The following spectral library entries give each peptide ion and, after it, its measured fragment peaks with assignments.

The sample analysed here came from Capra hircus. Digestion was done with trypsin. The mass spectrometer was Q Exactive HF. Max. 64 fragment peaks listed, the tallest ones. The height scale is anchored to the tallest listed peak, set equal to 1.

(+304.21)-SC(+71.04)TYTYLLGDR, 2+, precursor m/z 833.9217
104.016 -> 0.06
110.072 -> 0.12
112.087 -> 0.10 immonium R-NH3
136.075 -> 0.35 immonium Y
141.093 -> 0.16
143.104 -> 0.06
145.100 -> 0.09
147.109 -> 0.21
158.092 -> 0.12 y1-NH3
165.117 -> 0.07
171.403 -> 0.08
175.119 -> 1.00 y1
201.182 -> 0.28
203.184 -> 0.33
205.191 -> 0.11
219.193 -> 0.18
221.194 -> 0.11
227.408 -> 0.09
227.438 -> 0.10
237.122 -> 0.07 int. TY-CO
258.110 -> 0.08
265.118 -> 0.06 int. TY
273.120 -> 0.08 y2-NH3
305.208 -> 0.09
318.104 -> 0.06
330.141 -> 0.12 y3-NH3
337.118 -> 0.06
347.169 -> 0.16 y3
374.229 -> 0.20
376.245 -> 0.20
378.202 -> 0.08 int. TYL
392.242 -> 0.14 b1
443.229 -> 0.13 y4-NH3
451.316 -> 0.06
460.252 -> 0.12 y4
466.228 -> 0.07
502.197 -> 0.07
522.203 -> 0.05
540.862 -> 0.05
562.303 -> 0.06
573.339 -> 0.12 y5
667.334 -> 0.13 b3
691.391 -> 0.10
708.409 -> 0.12
736.398 -> 0.10 y6
830.404 -> 0.07 b4
837.447 -> 0.17 y7
913.432 -> 0.14 b5-H2O
922.490 -> 0.06
931.449 -> 0.16 b5
1000.514 -> 0.14 y8
1066.521 -> 0.06 a6
1076.488 -> 0.07 b6-H2O
1094.512 -> 0.07 b6
1101.569 -> 0.17 y9
1207.589 -> 0.07 b7
1275.591 -> 0.21 y10
1318.615 -> 0.14
1344.624 -> 0.09
1362.638 -> 0.88
1446.634 -> 0.06
1520.740 -> 0.16
1524.742 -> 0.13
1526.750 -> 0.10
Estimated confidence: 0.90

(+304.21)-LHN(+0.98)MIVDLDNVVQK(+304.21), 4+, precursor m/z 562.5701
101.071 -> 0.08 immonium Q
102.055 -> 0.07
110.072 -> 0.19 immonium H
141.092 -> 0.06
141.104 -> 0.06
145.100 -> 0.12
147.109 -> 0.13
153.108 -> 0.05
158.108 -> 0.06
163.111 -> 0.06
171.287 -> 0.05
186.124 -> 0.05
201.123 -> 0.10 int. DL-CO
201.181 -> 0.22
203.184 -> 0.22
205.191 -> 0.08
217.135 -> 0.06
219.079 -> 0.05
219.192 -> 0.23
221.195 -> 0.20
223.201 -> 0.07
229.118 -> 0.08 int. DL
230.079 -> 0.07
233.131 -> 0.06
258.146 -> 0.05
278.181 -> 0.10 b2^2+
281.185 -> 0.14
298.156 -> 0.07
305.210 -> 0.14 whole tag
335.693 -> 0.37 b3^2+
344.160 -> 0.06
387.216 -> 0.07
400.714 -> 0.05
401.213 -> 0.68 b4^2+
418.293 -> 0.35 b1
426.769 -> 0.07
434.754 -> 0.10
443.756 -> 0.26
444.263 -> 0.05
451.311 -> 0.38 y1
457.756 -> 0.55 b5^2+
459.229 -> 0.07
491.292 -> 0.12
493.295 -> 0.05
507.289 -> 0.11 b6^2+
527.354 -> 0.10 a2
550.836 -> 0.06
555.350 -> 0.24 b2
555.793 -> 0.05 b7-H2O^2+
557.260 -> 0.06
564.805 -> 1.00 b7^2+
573.366 -> 0.05
579.372 -> 0.16 y2
622.376 -> 0.07
670.377 -> 0.23 b3
675.435 -> 0.05
678.438 -> 0.13 y3
678.859 -> 0.13 b9^2+
746.466 -> 0.08
801.419 -> 0.24 b4
914.500 -> 0.11 b5
915.482 -> 0.05 y13^2+
1013.562 -> 0.07 b6
1128.597 -> 0.13 b7
Estimated confidence: 0.99

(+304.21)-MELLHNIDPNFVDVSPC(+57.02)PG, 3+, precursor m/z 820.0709
106.856 -> 0.11
110.072 -> 0.40 immonium H
133.043 -> 0.20 immonium C(cam)
171.102 -> 0.15
173.092 -> 1.00 y2
201.182 -> 0.15
203.184 -> 0.12
212.103 -> 0.31 int. PN
227.435 -> 0.16
230.096 -> 0.52 int. PC(+57.02)-CO
248.256 -> 0.10
258.091 -> 0.68 int. PC(+57.02)
304.028 -> 0.13
359.179 -> 0.16
389.831 -> 0.12
430.174 -> 0.11 y4
464.766 -> 0.19 b5^2+
480.224 -> 0.15
521.786 -> 0.44 b6^2+
522.281 -> 0.14
565.288 -> 0.29 b2
578.327 -> 0.16 b7^2+
635.839 -> 0.77 b8^2+
678.374 -> 0.39 b3
741.392 -> 0.25 b10^2+
791.458 -> 0.48 b4
791.635 -> 0.14
801.435 -> 0.15
928.530 -> 0.18 b5
1042.573 -> 0.16 b6
1270.677 -> 0.28 b8
1847.158 -> 0.15
Estimated confidence: 0.99

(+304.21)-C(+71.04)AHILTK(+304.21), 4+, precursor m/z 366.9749
102.081 -> 0.02
110.071 -> 0.50 immonium H
110.080 -> 0.03
112.087 -> 0.02
127.087 -> 0.06
130.033 -> 0.03
130.086 -> 0.09
138.610 -> 0.06
139.086 -> 0.03
145.101 -> 0.04
147.059 -> 0.04
147.110 -> 0.05
152.607 -> 0.05
153.108 -> 1.00
155.081 -> 0.04
163.112 -> 0.02
175.120 -> 0.04
181.109 -> 0.03
186.152 -> 0.04
187.126 -> 0.03
190.153 -> 0.06
192.159 -> 0.03
199.182 -> 0.02
201.182 -> 0.22
201.589 -> 0.03
202.183 -> 0.02
203.184 -> 0.19
205.190 -> 0.12
212.059 -> 0.02
219.193 -> 0.07
221.195 -> 0.08
223.156 -> 0.03
223.200 -> 0.03
231.129 -> 0.02
240.130 -> 0.02
248.161 -> 0.03
251.151 -> 0.03
258.130 -> 0.05
272.172 -> 0.03
305.209 -> 0.03 whole tag
316.163 -> 0.02
322.189 -> 0.03
322.236 -> 0.03
329.683 -> 0.05
330.182 -> 0.63
343.681 -> 0.05
344.179 -> 0.49 b3^2+
374.231 -> 0.06
376.246 -> 0.02
386.724 -> 0.08
400.720 -> 0.11 b4^2+
445.265 -> 0.07
451.318 -> 0.04 y1
457.259 -> 0.03 b5^2+
479.253 -> 0.10 b1
508.334 -> 0.02
522.301 -> 0.03 a2
550.292 -> 0.23 b2
552.361 -> 0.03 y2
579.371 -> 0.04
659.359 -> 0.05 a3
686.330 -> 0.03
687.351 -> 0.17 b3
1103.367 -> 0.02
Estimated confidence: 0.90

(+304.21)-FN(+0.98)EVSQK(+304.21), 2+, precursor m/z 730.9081
101.071 -> 0.09 immonium Q
139.086 -> 0.21
141.092 -> 0.18
141.105 -> 0.10
143.101 -> 0.32
145.101 -> 0.31
147.110 -> 0.48
149.116 -> 0.15
159.104 -> 0.20
163.111 -> 0.21
165.119 -> 0.09
175.119 -> 0.09
183.112 -> 0.07
190.152 -> 0.13
201.180 -> 0.94
203.183 -> 0.81
205.190 -> 0.45
219.191 -> 0.35
221.195 -> 0.38
223.202 -> 0.20
227.434 -> 0.10
245.077 -> 0.09
305.208 -> 0.34 whole tag
376.461 -> 0.06
388.284 -> 0.07
424.281 -> 0.20 a1
434.255 -> 0.09
451.314 -> 0.49 y1
452.275 -> 0.46 b1
562.342 -> 0.10 y2-NH3
567.303 -> 1.00 b2
579.370 -> 0.10 y2
666.403 -> 0.33 y3
668.352 -> 0.18 a3
696.344 -> 0.92 b3
767.412 -> 0.18 a4
795.412 -> 0.37 b4
826.175 -> 0.07
864.435 -> 0.20 b5-H2O
882.436 -> 0.16 b5
894.520 -> 0.08 y5
1009.556 -> 0.09
1010.506 -> 0.15 b6
1027.548 -> 0.09
1028.523 -> 0.08
1138.602 -> 0.10
1156.605 -> 0.58
1296.682 -> 0.10
Estimated confidence: 0.99